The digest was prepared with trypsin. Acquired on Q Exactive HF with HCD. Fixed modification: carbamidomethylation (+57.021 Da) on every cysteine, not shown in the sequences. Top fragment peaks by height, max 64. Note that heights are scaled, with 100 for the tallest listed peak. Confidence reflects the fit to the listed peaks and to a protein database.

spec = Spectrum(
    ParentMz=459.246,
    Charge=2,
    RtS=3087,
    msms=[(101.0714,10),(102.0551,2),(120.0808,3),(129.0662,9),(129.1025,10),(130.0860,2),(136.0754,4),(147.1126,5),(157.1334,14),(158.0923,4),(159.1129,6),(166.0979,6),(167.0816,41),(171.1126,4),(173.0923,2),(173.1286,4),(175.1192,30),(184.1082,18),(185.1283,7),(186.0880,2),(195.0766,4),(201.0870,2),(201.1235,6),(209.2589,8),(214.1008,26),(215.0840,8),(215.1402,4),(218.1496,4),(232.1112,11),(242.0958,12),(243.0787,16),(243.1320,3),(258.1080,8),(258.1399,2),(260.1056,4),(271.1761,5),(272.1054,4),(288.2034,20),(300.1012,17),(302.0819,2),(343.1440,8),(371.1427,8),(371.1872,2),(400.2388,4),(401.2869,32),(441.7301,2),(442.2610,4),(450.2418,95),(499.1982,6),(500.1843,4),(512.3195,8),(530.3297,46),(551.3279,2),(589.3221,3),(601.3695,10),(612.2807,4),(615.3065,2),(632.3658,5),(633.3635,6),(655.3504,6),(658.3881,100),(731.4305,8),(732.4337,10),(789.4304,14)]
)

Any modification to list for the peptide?
No modification to report.

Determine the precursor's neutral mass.
The calculation (m/z − 1.00728) × 2 returns 916.477 Da.

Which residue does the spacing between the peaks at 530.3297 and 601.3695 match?
The observed gap, 71.0398, agrees with the residue mass of alanine (A), 71.0371.

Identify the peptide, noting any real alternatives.
QMGAEIIR (99%)

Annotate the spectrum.
101.0714  a1
102.0551  immonium E
129.0662  int(GA)
158.0923  y1-NH3
173.0923  int(AE-CO)
175.1192  y1
201.0870  int(AE)
215.1402  int(EI-CO)
232.1112  a2
242.0958  b2-H2O
243.0787  b2-NH3
243.1320  int(EI)
258.1080  int(GAE)
260.1056  b2
271.1761  y2-NH3
288.2034  y2
300.1012  b3-NH3
371.1427  b4-NH3
401.2869  y3
450.2418  parent-H2O++
499.1982  b5-H2O
500.1843  b5-NH3
512.3195  y4-H2O
530.3297  y4
601.3695  y5
612.2807  b6-H2O
658.3881  y6
789.4304  y7

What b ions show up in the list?
b2.

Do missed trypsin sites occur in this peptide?
Zero missed sites.

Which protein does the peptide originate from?
Isoleucine--tRNA ligase (ileS, A0A3Q8CCH4, Liquorilactobacillus hordei), residues 614 to 621.

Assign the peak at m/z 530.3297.
mz=530.3297; ion=y4; description=the last 4 residues (EIIR), charge 1+